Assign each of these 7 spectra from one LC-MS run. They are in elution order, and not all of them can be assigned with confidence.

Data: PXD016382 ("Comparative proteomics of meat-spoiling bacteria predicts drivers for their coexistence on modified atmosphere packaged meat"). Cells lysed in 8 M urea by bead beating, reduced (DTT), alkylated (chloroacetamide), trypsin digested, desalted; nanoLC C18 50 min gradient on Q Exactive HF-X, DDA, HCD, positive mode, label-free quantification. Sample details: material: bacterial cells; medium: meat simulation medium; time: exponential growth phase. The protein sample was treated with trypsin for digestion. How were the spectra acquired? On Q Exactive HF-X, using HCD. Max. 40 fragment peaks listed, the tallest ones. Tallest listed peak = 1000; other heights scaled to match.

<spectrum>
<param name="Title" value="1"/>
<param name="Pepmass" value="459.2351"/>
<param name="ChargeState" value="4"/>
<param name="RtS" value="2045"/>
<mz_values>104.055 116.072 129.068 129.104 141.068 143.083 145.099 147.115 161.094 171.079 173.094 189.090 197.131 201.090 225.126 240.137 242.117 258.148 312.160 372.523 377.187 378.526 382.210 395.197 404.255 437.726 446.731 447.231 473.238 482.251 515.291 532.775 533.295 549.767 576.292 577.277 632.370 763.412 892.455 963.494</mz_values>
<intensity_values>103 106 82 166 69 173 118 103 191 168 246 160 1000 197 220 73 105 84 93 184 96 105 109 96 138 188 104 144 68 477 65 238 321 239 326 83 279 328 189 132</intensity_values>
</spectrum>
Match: unknown

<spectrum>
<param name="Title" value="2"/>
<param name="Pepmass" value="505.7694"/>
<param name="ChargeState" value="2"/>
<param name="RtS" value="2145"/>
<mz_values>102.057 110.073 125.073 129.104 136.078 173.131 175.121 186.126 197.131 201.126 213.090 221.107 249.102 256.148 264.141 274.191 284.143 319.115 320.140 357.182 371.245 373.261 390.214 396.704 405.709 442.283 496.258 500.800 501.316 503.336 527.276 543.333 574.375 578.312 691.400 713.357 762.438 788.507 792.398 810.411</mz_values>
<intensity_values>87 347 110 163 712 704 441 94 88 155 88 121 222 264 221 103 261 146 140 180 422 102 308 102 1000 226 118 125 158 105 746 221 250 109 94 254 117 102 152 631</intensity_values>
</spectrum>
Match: (pyro)-QHALQQFR
ID confidence: 99%
Monoisotopic mass: 1009.5094 Da
Backbone bonds with an ion: 4 of 7
Order not shown by the fragments: Q1-H2, Q5-F7
Annotated peaks: y1 = 175.121, y4 = 578.312, y5 = 691.400, y6 = 762.438, b2 = 249.102, b3 = 320.140, a2 = 221.107, immonium H = 110.073
Looks chimeric with: EIIHSTEYTAPVR, 3+, precursor 505.94. Ions: y2 = 274.191, y3 = 371.245, y4 = 442.283, y5 = 543.333, b7 = 810.411

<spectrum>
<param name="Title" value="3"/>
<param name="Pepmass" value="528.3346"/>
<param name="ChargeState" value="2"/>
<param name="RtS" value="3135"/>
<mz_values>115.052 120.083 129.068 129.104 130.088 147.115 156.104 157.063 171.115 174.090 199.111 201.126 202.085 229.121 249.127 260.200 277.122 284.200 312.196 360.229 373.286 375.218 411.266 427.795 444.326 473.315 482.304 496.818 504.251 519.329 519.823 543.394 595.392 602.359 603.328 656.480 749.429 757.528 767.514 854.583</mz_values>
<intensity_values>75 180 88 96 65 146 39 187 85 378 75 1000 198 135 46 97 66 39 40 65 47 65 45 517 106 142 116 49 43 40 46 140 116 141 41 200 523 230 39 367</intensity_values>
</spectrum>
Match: NSPTLVAILK
ID confidence: 99%
Monoisotopic mass: 1054.6386 Da
Backbone bonds with an ion: 8 of 9
Organism: Carnobacterium divergens
Order not shown by the fragments: N1-S2
Annotated peaks: y1 = 147.115, y2 = 260.200, y3 = 373.286, y4 = 444.326, y5 = 543.394, y6 = 656.480, y7 = 757.528, y8 = 854.583, y8++ = 427.795, b2 = 202.085, y1-H2O = 129.104, y1-NH3 = 130.088, a2 = 174.090, p-H2O++ = 519.329, p-NH3++ = 519.823, internal-VA = 171.115, internal-PT = 199.111, internal-LVA = 284.200, internal-PTL = 312.196, internal-PTLV = 411.266, internal-PTLVA = 482.304, internal-PTLVAI = 595.392

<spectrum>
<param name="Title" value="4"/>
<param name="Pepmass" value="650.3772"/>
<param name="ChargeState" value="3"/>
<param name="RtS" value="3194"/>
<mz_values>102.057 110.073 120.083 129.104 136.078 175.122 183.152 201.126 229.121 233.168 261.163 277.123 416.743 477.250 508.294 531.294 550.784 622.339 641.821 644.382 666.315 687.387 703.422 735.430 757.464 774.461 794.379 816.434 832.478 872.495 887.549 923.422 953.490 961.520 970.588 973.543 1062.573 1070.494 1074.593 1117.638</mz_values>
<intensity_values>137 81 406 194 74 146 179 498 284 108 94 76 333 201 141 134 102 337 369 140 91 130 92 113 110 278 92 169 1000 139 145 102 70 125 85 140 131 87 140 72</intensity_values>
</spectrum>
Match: KIAFVSGALTEPINGIYR
ID confidence: 90%
Monoisotopic mass: 1948.0782 Da
Backbone bonds with an ion: 9 of 17
Organism: Carnobacterium divergens
Order not shown by the fragments: K1-G7, G15-Y17
Annotated peaks: y1 = 175.122, y4 = 508.294, y5 = 622.339, y6 = 735.430, y7 = 832.478, y7++ = 416.743, y8 = 961.520, y9 = 1062.573, b7 = 703.422, b8 = 774.461, b9 = 887.549, b11 = 1117.638, b10-H2O = 970.588, immonium E = 102.057, immonium F = 120.083, immonium Y = 136.078

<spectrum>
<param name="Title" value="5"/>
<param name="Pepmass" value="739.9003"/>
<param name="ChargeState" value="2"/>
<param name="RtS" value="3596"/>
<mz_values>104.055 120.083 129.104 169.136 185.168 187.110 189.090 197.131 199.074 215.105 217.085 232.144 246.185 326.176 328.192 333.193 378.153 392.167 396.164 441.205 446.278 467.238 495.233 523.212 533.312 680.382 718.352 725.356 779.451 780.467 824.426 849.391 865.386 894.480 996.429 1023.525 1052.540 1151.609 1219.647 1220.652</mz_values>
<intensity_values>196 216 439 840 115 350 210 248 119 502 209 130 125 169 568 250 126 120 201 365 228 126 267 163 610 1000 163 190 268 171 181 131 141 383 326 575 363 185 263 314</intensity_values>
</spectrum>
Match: DVLVDLVETYQGK
ID confidence: 90%
Monoisotopic mass: 1477.7664 Da
Backbone bonds with an ion: 5 of 12
Organism: Carnobacterium divergens
Order not shown by the fragments: D1-V2, D5-L6, E8-K13
Annotated peaks: y6 = 725.356, y7 = 824.426, y9 = 1052.540, y10 = 1151.609, b2 = 215.105, b3 = 328.192, y1-H2O = 129.104, a2 = 187.110

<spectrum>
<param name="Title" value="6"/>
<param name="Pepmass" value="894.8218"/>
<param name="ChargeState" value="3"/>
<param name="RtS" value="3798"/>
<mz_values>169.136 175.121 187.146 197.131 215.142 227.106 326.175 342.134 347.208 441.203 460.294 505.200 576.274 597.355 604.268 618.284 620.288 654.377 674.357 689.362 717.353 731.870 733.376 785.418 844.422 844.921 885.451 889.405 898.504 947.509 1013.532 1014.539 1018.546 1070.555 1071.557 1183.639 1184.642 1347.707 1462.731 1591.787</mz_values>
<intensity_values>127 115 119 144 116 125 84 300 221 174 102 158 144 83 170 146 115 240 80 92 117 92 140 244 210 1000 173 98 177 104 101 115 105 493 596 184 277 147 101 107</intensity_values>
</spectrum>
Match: TIIENAAREPEIIDVATLLNNMGGK
ID confidence: 60%
Annotated peaks: y6 = 620.288, y7 = 733.376, y9 = 947.509, y10 = 1018.546, b2 = 215.142, b2-H2O = 197.131, a2 = 187.146

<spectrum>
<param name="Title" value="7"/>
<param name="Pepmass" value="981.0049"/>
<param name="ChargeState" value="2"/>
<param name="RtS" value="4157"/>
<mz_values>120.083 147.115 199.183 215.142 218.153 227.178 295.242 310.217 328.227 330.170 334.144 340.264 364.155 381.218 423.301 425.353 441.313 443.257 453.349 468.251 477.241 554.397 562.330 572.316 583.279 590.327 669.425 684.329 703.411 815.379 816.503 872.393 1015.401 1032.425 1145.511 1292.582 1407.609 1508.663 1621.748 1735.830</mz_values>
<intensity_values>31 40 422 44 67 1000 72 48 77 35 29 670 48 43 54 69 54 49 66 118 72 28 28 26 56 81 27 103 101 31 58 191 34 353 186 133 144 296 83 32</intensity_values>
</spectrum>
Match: LLLITDFIC(cam)GMTDSYAK
ID confidence: 99%
Monoisotopic mass: 1959.9686 Da
Backbone bonds with an ion: 14 of 16
Order not shown by the fragments: G10-M11
Annotated peaks: y1 = 147.115, y2 = 218.153, y3 = 381.218, y4 = 468.251, y5 = 583.279, y6 = 684.329, y8 = 872.393, y9 = 1032.425, y10 = 1145.511, y11 = 1292.582, y12 = 1407.609, y13 = 1508.663, y14 = 1621.748, b2 = 227.178, b3 = 340.264, b4 = 453.349, b5 = 554.397, b6 = 669.425, b7 = 816.503, y9-NH3 = 1015.401, a2 = 199.183, a4 = 425.353, internal-IT = 215.142, internal-LIT-H2O = 310.217, internal-LIT = 328.227, internal-ITD = 330.170, internal-TDF = 364.155, internal-LLIT = 441.313, internal-LITD = 443.257, internal-ITDF = 477.241, immonium F = 120.083